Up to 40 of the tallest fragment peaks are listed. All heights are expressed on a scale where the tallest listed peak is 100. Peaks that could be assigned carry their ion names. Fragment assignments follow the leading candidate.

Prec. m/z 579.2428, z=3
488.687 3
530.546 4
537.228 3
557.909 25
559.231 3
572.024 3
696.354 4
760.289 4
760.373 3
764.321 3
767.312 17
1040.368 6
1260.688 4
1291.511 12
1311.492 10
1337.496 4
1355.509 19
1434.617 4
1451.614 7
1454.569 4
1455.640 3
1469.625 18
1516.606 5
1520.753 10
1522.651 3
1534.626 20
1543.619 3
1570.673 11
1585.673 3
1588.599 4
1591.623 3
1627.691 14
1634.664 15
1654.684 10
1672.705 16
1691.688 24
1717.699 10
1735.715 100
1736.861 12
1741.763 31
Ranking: unassigned
Neutral mass: 1734.707 Da

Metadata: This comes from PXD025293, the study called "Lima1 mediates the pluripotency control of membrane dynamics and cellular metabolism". The sample derives from Mus musculus. Enzyme: trypsin. Instrument of acquisition: timsTOF Pro. Processing: isotope clusters collapsed and converted to charge 1; other peaks left as measured.